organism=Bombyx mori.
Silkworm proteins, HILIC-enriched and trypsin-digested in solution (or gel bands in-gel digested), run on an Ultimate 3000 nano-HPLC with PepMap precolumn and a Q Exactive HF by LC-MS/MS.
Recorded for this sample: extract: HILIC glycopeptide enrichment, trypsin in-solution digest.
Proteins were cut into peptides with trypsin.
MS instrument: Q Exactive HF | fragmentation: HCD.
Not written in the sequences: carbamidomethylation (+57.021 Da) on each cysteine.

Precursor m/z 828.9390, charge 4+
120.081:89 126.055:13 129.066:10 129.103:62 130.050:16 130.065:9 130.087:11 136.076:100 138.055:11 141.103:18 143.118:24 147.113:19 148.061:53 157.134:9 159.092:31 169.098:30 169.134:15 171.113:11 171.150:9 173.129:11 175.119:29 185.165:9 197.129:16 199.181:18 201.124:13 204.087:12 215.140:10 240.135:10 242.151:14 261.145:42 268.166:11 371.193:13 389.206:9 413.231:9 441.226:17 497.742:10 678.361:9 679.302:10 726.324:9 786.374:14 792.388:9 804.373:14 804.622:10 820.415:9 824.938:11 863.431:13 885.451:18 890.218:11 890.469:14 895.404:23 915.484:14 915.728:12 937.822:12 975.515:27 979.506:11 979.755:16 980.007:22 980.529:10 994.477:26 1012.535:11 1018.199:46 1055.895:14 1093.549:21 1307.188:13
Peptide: GFVHPGDNAVVVTGWKQGSGFTNTVRVIQLE
Confidence in the match: high, 90%
Mods: none
Monoisotopic mass: 3311.7051 Da
Mass error: +6.6 ppm
Precursor neutral mass: 3311.727 Da
Order taken from the database: G1-H4, P5-A9, V12-K16, Q17-V27
Interpreted peaks:
immonium F 120.081
y1+ 148.061
b29+++ 1018.199
y2+ 261.145
immonium W 159.092
b28+++ 975.515
b10+ 994.477
b9+ 895.404
b11+ 1093.549
b4+ 441.226
y1-H2O+ 130.050
b30+++ 1055.895
y3-H2O+ 371.193
b27+++ 937.822
y15++ 824.938
b10++ 497.742
y3+ 389.206
a4+ 413.231